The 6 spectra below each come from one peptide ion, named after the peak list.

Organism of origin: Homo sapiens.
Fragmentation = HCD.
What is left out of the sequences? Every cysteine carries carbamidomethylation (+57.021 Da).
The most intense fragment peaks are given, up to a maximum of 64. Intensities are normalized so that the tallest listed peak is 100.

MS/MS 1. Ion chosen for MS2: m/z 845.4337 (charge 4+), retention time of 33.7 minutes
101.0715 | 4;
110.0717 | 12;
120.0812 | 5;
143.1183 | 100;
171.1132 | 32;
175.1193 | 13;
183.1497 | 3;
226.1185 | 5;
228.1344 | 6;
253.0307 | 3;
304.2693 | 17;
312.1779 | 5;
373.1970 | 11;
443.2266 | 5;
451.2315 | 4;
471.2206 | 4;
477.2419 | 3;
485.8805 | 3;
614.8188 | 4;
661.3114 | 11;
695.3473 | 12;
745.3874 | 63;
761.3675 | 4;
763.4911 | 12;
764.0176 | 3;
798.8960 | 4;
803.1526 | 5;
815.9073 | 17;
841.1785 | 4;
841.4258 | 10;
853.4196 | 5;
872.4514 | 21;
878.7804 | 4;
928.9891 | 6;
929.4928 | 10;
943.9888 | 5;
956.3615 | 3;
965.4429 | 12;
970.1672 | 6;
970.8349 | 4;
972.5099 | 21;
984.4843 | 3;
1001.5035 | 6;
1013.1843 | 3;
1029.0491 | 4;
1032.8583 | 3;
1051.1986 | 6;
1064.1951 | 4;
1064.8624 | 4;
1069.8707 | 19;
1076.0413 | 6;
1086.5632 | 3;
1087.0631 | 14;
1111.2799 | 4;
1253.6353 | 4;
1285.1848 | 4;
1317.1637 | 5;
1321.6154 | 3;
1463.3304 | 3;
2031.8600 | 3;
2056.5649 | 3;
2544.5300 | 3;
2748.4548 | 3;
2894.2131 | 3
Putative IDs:
#1 GLGGGEGGSHGVIQDLSILHQHVQQQPAQHHR as its M+1 isotope	very likely
Explained peaks: {"101.07": "immonium Q", "110.07": "immonium H", "143.12": "a2", "171.11": "b2", "175.12": "y1", "226.12": "int(QP)", "228.13": "b3", "312.18": "y2", "373.20": "y6++", "443.23": "a6", "471.22": "b6", "614.82": "y10++", "661.31": "b15++", "745.39": "y6", "761.37": "b17++", "815.91": "y13++", "872.45": "y14++", "928.99": "y15++", "929.49": "y15++ iso1", "965.44": "b12", "972.51": "y16++", "984.48": "y8-NH3", "1001.50": "y8", "1029.05": "y17++", "1069.87": "y30+++", "1086.56": "y18++", "1087.06": "y18++ iso1", "1285.18": "y22++", "1317.16": "b26++", "1321.62": "b15"}

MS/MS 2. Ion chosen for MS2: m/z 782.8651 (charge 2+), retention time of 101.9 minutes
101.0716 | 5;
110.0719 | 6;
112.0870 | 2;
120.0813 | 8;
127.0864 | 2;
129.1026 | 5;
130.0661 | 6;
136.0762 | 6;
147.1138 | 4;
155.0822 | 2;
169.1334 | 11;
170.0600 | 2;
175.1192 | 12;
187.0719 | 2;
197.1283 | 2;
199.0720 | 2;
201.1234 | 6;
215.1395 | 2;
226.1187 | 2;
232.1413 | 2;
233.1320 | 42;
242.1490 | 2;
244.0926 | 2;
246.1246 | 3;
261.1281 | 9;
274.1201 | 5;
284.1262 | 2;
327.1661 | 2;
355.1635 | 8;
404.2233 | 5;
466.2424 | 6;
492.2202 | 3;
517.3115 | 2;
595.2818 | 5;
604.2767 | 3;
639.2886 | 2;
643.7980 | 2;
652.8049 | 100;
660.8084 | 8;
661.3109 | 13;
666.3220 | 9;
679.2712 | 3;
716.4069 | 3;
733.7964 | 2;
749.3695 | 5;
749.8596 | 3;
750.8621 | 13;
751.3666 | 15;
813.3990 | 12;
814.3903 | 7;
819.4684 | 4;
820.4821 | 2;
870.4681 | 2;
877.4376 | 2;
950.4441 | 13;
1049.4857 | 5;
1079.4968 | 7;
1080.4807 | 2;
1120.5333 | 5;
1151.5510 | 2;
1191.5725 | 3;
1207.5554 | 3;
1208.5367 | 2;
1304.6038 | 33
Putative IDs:
#1 M(+15.99)LPGAEHFAEYAGR	near certain
Explained peaks: {"110.07": "immonium H", "112.09": "immonium R-NH3", "120.08": "immonium F", "127.09": "int(PG-CO)", "136.08": "immonium Y", "155.08": "int(PG)", "175.12": "y1", "197.13": "b2-CH4SO", "226.12": "int(PGA)", "232.14": "y2", "233.13": "a2", "261.13": "b2", "355.16": "int(PGAE)", "466.24": "y4", "492.22": "int(PGAEH)", "595.28": "y5", "604.28": "y11++", "639.29": "int(PGAEHF)", "643.80": "y12-H2O++", "652.80": "y12++", "666.32": "y6", "750.86": "precursor-CH4SO++", "751.37": "precursor-CH4SO++ iso1", "813.40": "y7", "950.44": "y8", "1079.50": "y9", "1207.56": "y11", "1304.60": "y12"}

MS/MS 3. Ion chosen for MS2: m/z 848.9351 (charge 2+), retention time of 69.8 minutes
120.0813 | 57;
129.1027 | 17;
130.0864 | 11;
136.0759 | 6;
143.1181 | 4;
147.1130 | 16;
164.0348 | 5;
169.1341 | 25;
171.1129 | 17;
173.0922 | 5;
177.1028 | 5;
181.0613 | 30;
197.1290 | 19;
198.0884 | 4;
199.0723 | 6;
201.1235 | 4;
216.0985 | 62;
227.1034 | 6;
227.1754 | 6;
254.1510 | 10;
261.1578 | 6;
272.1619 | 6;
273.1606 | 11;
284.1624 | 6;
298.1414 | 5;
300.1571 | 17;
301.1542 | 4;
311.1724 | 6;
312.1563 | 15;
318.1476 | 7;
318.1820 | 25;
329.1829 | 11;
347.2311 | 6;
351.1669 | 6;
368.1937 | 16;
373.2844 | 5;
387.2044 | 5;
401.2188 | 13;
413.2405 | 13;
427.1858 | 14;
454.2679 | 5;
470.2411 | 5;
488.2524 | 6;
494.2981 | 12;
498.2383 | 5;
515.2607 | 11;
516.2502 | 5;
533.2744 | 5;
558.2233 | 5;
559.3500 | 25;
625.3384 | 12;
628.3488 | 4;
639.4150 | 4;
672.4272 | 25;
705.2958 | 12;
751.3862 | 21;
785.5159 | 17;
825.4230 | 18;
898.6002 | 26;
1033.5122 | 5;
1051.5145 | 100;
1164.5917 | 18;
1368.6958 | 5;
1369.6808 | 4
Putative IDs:
#1 SQLGFLPEAEMFSLK	near certain
Explained peaks: {"120.08": "immonium F", "129.10": "y1-H2O", "130.09": "y1-NH3", "143.12": "int(LG-CO)", "147.11": "y1", "171.11": "int(LG)", "198.09": "b2-H2O", "199.07": "b2-NH3", "201.12": "int(SL)", "216.10": "b2", "227.10": "int(PE)", "298.14": "int(PEA)", "311.17": "b3-H2O", "312.16": "b3-NH3", "318.18": "int(LGF)", "329.18": "b3", "347.23": "y3", "368.19": "b4-H2O", "427.19": "int(PEAE)", "494.30": "y4", "515.26": "b5-H2O", "516.25": "b5-NH3", "533.27": "b5", "558.22": "int(PEAEM)", "625.34": "y5", "628.35": "b6-H2O", "705.30": "int(PEAEMF)", "825.42": "y7", "1033.51": "y9-H2O", "1051.51": "y9", "1164.59": "y10", "1368.70": "y12"}

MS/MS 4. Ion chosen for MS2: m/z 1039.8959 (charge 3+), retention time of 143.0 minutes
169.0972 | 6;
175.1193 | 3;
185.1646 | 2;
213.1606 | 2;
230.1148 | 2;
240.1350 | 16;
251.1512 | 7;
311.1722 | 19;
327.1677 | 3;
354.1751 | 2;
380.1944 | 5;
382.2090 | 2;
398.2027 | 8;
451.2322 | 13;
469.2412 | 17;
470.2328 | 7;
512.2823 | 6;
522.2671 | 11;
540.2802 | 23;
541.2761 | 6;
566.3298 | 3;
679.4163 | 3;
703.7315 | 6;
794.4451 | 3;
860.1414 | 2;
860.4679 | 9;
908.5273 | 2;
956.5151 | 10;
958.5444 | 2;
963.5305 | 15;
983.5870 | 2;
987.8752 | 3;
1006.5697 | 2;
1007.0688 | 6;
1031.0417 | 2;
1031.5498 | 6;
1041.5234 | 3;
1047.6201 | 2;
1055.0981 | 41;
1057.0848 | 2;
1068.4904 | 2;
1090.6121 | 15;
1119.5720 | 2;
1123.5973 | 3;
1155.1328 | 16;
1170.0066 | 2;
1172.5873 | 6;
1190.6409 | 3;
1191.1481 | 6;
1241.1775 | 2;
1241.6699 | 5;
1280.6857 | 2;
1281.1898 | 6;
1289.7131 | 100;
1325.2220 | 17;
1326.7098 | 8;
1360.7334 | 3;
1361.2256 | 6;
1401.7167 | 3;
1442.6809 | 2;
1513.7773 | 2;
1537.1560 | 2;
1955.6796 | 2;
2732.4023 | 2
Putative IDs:
#1 SAAPAAAPTAEAPPPSVVTRPEPQALPSPAIR	very likely
Explained peaks: {"169.10": "int(AP)", "175.12": "y1", "230.11": "b3", "240.14": "int(AAP)", "311.17": "int(AAPA)", "327.17": "b4", "380.19": "b5-H2O", "398.20": "b5", "451.23": "b6-H2O", "469.24": "b6", "512.28": "a7", "522.27": "b7-H2O", "540.28": "b7", "963.53": "y29+++", "1006.57": "y19++", "1055.10": "y20++", "1090.61": "y21++", "1155.13": "y22++", "1190.64": "y23++", "1191.15": "y23++ iso1", "1241.18": "y24++", "1241.67": "y24++ iso1", "1280.69": "y25-H2O++", "1281.19": "y25-NH3++", "1289.71": "y25++", "1325.22": "y26++", "1360.73": "y27++", "1361.23": "y27++ iso1"}

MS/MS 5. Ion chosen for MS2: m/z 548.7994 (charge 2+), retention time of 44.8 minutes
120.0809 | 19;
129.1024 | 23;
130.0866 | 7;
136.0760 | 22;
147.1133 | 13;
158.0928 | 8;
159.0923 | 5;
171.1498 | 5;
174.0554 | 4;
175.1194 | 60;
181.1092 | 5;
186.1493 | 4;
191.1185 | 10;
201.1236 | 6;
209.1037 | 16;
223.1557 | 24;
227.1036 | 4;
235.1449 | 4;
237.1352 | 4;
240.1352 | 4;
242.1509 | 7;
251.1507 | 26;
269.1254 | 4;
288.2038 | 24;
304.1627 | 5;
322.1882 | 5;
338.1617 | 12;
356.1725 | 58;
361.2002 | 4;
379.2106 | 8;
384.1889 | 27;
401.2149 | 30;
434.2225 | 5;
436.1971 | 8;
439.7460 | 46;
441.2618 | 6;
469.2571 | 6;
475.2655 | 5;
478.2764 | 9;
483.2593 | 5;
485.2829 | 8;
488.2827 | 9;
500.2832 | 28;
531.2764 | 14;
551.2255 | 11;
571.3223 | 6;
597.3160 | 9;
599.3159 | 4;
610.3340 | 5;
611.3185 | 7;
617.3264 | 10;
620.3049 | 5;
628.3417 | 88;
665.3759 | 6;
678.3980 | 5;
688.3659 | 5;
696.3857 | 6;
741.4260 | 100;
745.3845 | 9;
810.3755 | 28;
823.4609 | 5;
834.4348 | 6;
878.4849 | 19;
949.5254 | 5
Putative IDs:
#1 FAHLQVPER	near certain
Explained peaks: {"120.08": "immonium F", "158.09": "y1-NH3", "175.12": "y1", "181.11": "int(AH-CO)", "191.12": "a2", "209.10": "int(AH)", "223.16": "int(HL-CO)", "227.10": "int(PE)", "242.15": "int(LQ)", "251.15": "int(HL)", "304.16": "y2", "322.19": "int(AHL)", "338.16": "b3-H2O", "356.17": "b3", "379.21": "int(HLQ)", "384.19": "y3-NH3", "401.21": "y3", "439.75": "y7++", "441.26": "a4", "469.26": "b4", "475.27": "y8++", "478.28": "int(HLQV)", "483.26": "y4-NH3", "500.28": "y4", "597.32": "b5", "610.33": "y5-H2O", "611.32": "y5-NH3", "628.34": "y5", "696.39": "b6", "741.43": "y6", "878.48": "y7", "949.53": "y8"}

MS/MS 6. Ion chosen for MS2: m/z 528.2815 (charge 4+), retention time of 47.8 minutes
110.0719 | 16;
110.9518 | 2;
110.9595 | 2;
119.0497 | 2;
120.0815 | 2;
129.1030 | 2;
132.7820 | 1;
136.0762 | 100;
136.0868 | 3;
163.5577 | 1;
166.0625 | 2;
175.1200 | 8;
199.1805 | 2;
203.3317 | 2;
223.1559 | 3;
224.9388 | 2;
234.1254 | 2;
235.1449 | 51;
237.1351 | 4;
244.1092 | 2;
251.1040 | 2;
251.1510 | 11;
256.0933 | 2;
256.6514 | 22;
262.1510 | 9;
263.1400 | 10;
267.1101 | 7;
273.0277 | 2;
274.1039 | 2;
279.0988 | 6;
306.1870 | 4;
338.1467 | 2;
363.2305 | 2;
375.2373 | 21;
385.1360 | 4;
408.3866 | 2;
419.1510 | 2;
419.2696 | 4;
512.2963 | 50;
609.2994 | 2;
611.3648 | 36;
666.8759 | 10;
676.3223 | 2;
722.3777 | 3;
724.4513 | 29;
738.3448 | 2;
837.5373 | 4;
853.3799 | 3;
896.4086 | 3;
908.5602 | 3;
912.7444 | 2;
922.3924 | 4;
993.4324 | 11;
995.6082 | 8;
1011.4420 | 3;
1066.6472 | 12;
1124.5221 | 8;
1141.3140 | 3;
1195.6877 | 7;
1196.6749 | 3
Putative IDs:
#1 VYDGTEIHEASAILVHLSR	near certain
Explained peaks: {"110.07": "immonium H", "136.08": "immonium Y", "175.12": "y1", "223.16": "int(IH-CO)", "235.14": "a2", "237.14": "int(VH)", "251.10": "int(YD-CO)", "251.15": "int(IH)", "256.09": "int(DGT-H2O)", "256.65": "y4++", "262.15": "y2", "263.14": "b2", "267.11": "int(HE)", "274.10": "int(DGT)", "279.10": "int(YD)", "306.19": "y5++", "338.15": "int(HEA)", "375.24": "y3", "419.27": "y7++", "512.30": "y4", "611.36": "y5", "666.88": "y12++", "724.45": "y6", "837.54": "y7", "995.61": "y9", "1066.65": "y10", "1195.69": "y11"}